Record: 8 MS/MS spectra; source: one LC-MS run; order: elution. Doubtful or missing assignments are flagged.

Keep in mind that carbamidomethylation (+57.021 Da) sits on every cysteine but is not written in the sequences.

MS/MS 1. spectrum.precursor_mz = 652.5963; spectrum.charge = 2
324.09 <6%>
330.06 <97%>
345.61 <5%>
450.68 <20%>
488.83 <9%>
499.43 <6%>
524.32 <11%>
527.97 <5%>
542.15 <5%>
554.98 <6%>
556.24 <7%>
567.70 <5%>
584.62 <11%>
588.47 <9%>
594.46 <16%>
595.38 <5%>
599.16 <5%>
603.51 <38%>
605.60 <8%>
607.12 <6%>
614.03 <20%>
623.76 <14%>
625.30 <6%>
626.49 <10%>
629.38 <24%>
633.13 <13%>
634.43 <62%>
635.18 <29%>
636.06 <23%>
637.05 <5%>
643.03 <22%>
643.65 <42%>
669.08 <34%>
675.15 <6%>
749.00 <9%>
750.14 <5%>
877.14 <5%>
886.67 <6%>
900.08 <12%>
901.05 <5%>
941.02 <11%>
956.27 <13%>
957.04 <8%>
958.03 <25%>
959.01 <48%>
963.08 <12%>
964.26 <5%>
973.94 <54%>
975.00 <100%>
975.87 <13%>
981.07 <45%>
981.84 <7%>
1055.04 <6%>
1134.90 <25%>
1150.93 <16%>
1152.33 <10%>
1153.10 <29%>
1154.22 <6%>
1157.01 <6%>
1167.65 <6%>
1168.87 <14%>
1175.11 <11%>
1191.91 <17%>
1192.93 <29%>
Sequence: no reliable match

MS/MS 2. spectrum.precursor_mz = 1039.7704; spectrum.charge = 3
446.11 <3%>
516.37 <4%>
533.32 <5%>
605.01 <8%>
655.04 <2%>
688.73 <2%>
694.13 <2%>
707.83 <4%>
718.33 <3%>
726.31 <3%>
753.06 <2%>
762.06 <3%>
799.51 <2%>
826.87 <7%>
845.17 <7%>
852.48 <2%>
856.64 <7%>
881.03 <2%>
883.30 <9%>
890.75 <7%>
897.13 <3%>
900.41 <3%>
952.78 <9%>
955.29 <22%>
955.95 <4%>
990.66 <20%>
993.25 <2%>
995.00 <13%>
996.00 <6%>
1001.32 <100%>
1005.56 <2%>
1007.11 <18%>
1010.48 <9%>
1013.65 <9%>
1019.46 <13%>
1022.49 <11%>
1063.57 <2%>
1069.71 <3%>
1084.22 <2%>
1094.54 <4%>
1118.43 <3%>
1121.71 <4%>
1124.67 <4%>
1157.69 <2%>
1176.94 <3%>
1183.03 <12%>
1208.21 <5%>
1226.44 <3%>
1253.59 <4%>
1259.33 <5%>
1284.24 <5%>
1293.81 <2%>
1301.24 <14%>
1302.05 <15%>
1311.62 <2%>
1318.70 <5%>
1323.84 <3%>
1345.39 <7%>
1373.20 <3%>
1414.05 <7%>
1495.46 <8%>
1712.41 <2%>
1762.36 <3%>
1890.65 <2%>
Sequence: [Gln->pyro-Glu]-QSNAS[Phospho]SDVEVEEKETNVSKEDTDQEEK
Reliability: 50%
Next best: [Gln->pyro-Glu]-QS[Phospho]NASSDVEVEEKETNVSKEDTDQEEK (confidence 25%); [Gln->pyro-Glu]-QSNASS[Phospho]DVEVEEKETNVSKEDTDQEEK (confidence 20%)
The peaks do not settle the modification site.
From protein: PC4 and SFRS1-interacting protein (Psip1, Q99JF8) | Position in protein: 101-127
Fragment annotation, taking the likeliest candidate:
* 533.32 = y4
* 993.25 = y8
* 605.01 = y10(2+)
* 762.06 = y13(2+)
* 890.75 = y15(2+)
* 1019.46 = y17(2+)
* 1183.03 = y20(2+)
* 852.48 = b8
* 1010.48 = y17-18(2+)
* 1124.67 = y19-18(2+)
* 1318.70 = y23-98(2+)
* 883.30 = b9-98
* 1118.43 = b20-18(2+)
* 955.29 = b17(2+) or y16(2+)
* 1007.11 = p-98(3+)

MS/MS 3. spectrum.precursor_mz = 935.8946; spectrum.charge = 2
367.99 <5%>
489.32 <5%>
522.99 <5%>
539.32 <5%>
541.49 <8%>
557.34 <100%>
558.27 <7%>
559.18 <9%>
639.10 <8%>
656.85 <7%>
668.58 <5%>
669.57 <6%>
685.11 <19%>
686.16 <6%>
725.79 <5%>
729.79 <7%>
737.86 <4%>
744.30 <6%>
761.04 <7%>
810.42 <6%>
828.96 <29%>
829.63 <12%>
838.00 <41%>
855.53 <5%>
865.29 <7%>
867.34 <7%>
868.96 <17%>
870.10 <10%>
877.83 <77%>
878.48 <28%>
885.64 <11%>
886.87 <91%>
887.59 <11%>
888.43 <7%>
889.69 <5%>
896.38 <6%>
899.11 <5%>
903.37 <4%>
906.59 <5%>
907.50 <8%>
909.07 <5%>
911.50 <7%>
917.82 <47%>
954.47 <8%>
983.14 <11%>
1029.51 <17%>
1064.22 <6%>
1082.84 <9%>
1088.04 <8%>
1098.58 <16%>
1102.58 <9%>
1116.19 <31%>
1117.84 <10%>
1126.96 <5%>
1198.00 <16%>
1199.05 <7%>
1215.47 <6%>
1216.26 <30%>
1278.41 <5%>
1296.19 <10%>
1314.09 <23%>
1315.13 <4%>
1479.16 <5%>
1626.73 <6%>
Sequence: FS[Phospho]SSS[Phospho]VSGSSLQPALEK
Reliability: 40%
Next best: FS[Phospho]SS[Phospho]SVSGSSLQPALEK (confidence 25%); FS[Phospho]S[Phospho]SSVSGSSLQPALEK (confidence 10%); FSS[Phospho]SS[Phospho]VSGSSLQPALEK (confidence 10%)
The peaks do not settle the modification site.
From protein: Acrosomal protein KIAA1210 (Kiaa1210, E9Q0C6) | Position in protein: 45-61
Fragment annotation, taking the likeliest candidate:
* 557.34 = y5
* 685.11 = y6
* 885.64 = y8
* 1029.51 = y10
* 1116.19 = y11
* 559.18 = y11(2+)
* 1215.47 = y12
* 899.11 = b8
* 1314.09 = b12
* 539.32 = y5-18
* 867.34 = y8-18
* 954.47 = y9-18
* 1098.58 = y11-18
* 729.79 = y15-98(2+)
* 744.30 = b7-98
* 1216.26 = b12-98
* 1296.19 = b12-18
* 1626.73 = b16-98
* 886.87 = p-98(2+)
* 686.16 = y6 M+1
* 1315.13 = b12 M+1

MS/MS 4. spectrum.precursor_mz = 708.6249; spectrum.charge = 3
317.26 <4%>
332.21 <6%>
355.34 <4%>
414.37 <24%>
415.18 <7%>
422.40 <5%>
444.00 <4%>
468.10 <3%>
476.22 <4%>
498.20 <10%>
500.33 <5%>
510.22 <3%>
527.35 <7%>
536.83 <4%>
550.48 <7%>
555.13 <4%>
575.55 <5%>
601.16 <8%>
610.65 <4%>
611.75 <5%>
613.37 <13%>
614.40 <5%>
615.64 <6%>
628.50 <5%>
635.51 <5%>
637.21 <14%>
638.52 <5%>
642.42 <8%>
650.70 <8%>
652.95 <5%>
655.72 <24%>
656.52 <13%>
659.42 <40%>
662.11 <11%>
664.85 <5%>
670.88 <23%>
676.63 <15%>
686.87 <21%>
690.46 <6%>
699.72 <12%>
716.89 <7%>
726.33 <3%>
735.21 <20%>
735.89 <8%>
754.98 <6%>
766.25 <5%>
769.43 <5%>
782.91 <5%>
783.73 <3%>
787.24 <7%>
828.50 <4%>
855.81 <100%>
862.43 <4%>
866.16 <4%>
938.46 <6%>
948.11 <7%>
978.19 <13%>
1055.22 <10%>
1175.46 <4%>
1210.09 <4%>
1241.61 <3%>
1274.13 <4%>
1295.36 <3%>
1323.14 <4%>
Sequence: [Acetyl]-MEKSSS[Phospho]CES[Phospho]LGAQLPAAR
Reliability: 30%
Next best: [Acetyl]-MEKS[Phospho]SSCES[Phospho]LGAQLPAAR (confidence 25%); [Acetyl]-MEKSS[Phospho]SCES[Phospho]LGAQLPAAR (confidence 25%); [Acetyl]-MEKSS[Phospho]S[Phospho]CESLGAQLPAAR (confidence 5%)
The peaks do not settle the modification site.
From protein: Phosphatidylinositol-3,5-bisphosphate 3-phosphatase MTMR2 (Mtmr2, Q9Z2D1) | Position in protein: 1-18
Fragment annotation, taking the likeliest candidate:
* 317.26 = y3
* 414.37 = y4
* 527.35 = y5
* 655.72 = y6
* 699.72 = b11(2+)
* 735.21 = b12(2+)
* 638.52 = y6-17
* 754.98 = y14-98(2+)
* 500.33 = b4-18
* 650.70 = b11-98(2+)
* 855.81 = b14(2+) or b15-98(2+)
* 415.18 = y4 M+1
* 656.52 = y6 M+1

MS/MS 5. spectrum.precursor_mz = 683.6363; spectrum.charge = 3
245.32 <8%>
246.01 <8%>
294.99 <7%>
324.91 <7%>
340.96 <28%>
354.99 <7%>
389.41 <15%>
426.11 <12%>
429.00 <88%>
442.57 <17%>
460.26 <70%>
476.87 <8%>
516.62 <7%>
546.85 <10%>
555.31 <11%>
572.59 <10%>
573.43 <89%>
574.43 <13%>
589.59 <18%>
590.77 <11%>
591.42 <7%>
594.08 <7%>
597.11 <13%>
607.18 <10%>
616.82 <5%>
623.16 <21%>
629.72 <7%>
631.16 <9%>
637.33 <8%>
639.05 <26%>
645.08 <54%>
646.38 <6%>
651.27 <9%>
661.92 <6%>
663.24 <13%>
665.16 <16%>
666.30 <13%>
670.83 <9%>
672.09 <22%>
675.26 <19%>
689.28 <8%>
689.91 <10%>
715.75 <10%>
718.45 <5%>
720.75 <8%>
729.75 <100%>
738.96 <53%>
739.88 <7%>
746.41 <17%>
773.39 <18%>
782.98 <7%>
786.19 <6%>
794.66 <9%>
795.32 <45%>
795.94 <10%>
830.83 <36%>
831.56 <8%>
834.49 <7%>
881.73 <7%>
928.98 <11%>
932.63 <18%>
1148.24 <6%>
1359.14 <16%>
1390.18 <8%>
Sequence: AS[Phospho]VGSDSS[Phospho]PAEQTVLATLR
Reliability: 35%
Next best: ASVGS[Phospho]DSS[Phospho]PAEQTVLATLR (confidence 25%); AS[Phospho]VGSDS[Phospho]SPAEQTVLATLR (confidence 15%); ASVGS[Phospho]DS[Phospho]SPAEQTVLATLR (confidence 10%)
The peaks do not settle the modification site.
Fragment annotation, taking the likeliest candidate:
* 389.41 = y3
* 460.26 = y4
* 573.43 = y5
* 773.39 = y7
* 597.11 = b6
* 1148.24 = b11
* 639.05 = b12(2+)
* 689.28 = b13(2+)
* 738.96 = b14(2+)
* 795.32 = b15(2+)
* 830.83 = b16(2+)
* 555.31 = y5-18
* 589.59 = b12-98(2+)
* 629.72 = b12-18(2+)
* 689.91 = b14-98(2+)
* 729.75 = b14-18(2+)
* 746.41 = b15-98(2+)
* 786.19 = b15-18(2+)
* 928.98 = b18-18(2+)
* 426.11 = b9-98(2+) or b8(2+)
* 651.27 = p-98(3+)
* 574.43 = y5 M+1

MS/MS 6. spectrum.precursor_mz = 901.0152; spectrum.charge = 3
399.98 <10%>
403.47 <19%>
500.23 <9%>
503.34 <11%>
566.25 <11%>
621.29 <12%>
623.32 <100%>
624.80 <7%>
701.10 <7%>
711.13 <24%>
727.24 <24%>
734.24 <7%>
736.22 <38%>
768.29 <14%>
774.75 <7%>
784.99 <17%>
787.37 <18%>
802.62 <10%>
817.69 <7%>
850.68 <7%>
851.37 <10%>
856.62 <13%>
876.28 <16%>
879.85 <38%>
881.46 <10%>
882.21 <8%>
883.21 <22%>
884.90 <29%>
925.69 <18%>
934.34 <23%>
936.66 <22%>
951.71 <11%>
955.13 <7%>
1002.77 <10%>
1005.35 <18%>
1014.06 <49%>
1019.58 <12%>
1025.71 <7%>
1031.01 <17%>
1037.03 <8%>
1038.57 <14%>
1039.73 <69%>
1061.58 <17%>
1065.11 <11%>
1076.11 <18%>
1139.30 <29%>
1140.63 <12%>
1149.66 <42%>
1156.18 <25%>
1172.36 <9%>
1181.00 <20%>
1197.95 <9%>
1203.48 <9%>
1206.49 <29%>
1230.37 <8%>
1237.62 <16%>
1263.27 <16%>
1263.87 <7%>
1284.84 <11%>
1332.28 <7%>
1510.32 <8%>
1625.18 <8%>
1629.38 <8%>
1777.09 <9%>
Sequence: GLAVAGGGESS[Phospho]DS[Phospho]EDDGWDIGYLDR
Reliability: 40%
Next best: GLAVAGGGES[Phospho]S[Phospho]DSEDDGWDIGYLDR (confidence 30%); GLAVAGGGES[Phospho]SDS[Phospho]EDDGWDIGYLDR (confidence 15%)
The peaks do not settle the modification site.
From protein: Ankyrin repeat, SAM and basic leucine zipper domain-containing protein 1 (Asz1, Q8VD46) | Position in protein: 8-32
Fragment annotation, taking the likeliest candidate:
* 403.47 = y3
* 566.25 = y4
* 623.32 = y5
* 736.22 = y6
* 851.37 = y7
* 727.24 = y12(2+)
* 951.71 = y15(2+)
* 1181.00 = y21(2+)
* 624.80 = b13(2+)
* 925.69 = b18(2+)
* 1149.66 = b22(2+)
* 1206.49 = b23(2+)
* 1263.87 = b24(2+)
* 934.34 = b19-98(2+)
* 1031.01 = b20-18(2+)
* 1019.58 = b21-98(2+) or y8-18
* 1039.73 = b20(2+) or y18-98(2+)
* 1230.37 = y22(2+) or b13-18

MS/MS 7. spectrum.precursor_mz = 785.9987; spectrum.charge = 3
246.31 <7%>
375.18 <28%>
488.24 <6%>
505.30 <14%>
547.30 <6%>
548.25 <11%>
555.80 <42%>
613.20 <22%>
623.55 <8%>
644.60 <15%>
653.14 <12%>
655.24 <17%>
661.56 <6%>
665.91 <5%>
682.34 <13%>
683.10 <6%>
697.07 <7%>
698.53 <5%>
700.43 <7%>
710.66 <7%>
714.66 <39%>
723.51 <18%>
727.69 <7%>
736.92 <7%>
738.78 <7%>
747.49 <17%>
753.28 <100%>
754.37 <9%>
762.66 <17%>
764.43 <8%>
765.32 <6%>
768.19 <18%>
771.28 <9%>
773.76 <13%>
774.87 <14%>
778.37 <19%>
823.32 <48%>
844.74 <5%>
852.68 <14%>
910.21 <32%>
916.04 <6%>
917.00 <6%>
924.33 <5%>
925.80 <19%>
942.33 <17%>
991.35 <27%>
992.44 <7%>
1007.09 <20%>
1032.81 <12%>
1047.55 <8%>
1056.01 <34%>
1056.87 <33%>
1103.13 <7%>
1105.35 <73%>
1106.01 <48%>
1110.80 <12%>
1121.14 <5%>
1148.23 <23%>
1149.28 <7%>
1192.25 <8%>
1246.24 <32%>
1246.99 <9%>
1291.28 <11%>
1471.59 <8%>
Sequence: S[Phospho]LDSDLS[Phospho]DGPVTVQEFMEVK
Reliability: 45%
Next best: SLDS[Phospho]DLS[Phospho]DGPVTVQEFMEVK (confidence 40%)
The peaks do not settle the modification site.
From protein: GIT ArfGAP 2 (Git2, E9PVA6) | Position in protein: 415-434
Fragment annotation, taking the likeliest candidate:
* 375.18 = y3
* 653.14 = y5
* 910.21 = y7
* 505.30 = y8(2+)
* 555.80 = y9(2+)
* 682.34 = y12(2+)
* 823.32 = y14(2+)
* 1246.24 = b11
* 623.55 = b11(2+)
* 723.51 = b13(2+)
* 852.68 = b15(2+)
* 925.80 = b16(2+)
* 1056.01 = b18(2+)
* 1105.35 = b19(2+)
* 488.24 = y4-18
* 613.20 = b6-98
* 1148.23 = b11-98
* 714.66 = b13-18(2+)
* 738.78 = b14-98(2+)
* 942.33 = b17-98(2+)
* 1007.09 = b18-98(2+)
* 991.35 = b17(2+) or y8-18
* 753.28 = p-98(3+)
* 1149.28 = b11-98 M+1

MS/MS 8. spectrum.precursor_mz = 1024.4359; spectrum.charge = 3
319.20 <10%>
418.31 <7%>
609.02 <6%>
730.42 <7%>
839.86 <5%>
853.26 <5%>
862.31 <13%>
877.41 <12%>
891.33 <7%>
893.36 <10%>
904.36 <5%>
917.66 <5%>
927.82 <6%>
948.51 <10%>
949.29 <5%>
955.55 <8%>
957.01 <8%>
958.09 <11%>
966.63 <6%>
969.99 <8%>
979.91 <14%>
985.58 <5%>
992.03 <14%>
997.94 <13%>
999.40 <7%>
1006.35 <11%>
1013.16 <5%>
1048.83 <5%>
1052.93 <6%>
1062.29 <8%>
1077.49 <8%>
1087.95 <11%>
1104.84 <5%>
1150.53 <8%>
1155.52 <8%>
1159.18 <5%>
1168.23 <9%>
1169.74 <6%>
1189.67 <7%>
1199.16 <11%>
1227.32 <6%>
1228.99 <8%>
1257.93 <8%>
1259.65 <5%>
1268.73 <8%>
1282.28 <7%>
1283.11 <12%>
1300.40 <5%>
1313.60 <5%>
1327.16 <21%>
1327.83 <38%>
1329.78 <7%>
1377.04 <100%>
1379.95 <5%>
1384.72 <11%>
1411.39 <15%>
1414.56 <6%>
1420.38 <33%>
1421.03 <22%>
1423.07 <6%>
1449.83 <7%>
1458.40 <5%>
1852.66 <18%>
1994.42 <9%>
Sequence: LDS[Phospho]PPPS[Phospho]PITEASEAAEAAEADSWAVSGR
Reliability: 60%
Next best: LDS[Phospho]PPPSPITEAS[Phospho]EAAEAAEADSWAVSGR (confidence 10%); LDSPPPS[Phospho]PITEAS[Phospho]EAAEAAEADSWAVSGR (confidence 10%); LDS[Phospho]PPPSPIT[Phospho]EASEAAEAAEADSWAVSGR (confidence 5%)
The peaks do not settle the modification site.
Fragment annotation, taking the likeliest candidate:
* 319.20 = y3
* 418.31 = y4
* 877.41 = y8
* 948.51 = y9
* 1077.49 = y10
* 862.31 = b16(2+)
* 1852.66 = b17
* 997.94 = b19(2+)
* 1062.29 = b20(2+)
* 1155.52 = b22(2+)
* 1199.16 = b23(2+)
* 1327.83 = b25(2+)
* 1377.04 = b26(2+)
* 1420.38 = b27(2+)
* 1329.78 = y26-18(2+)
* 1048.83 = b21-98(2+)
* 1283.11 = b24-18(2+)
* 992.03 = p-98(3+)

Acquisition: The sample was prepared from Mus musculus. Recorded for this sample: run type: fraction series; material: testis; extract: phosphopeptides, SCX-IMAC enrichment; fraction: 1. Proteolysis was carried out with trypsin. Data were collected with CID fragmentation on LTQ Orbitrap. Low-resolution MS/MS; allow 0.5 m/z on fragment masses.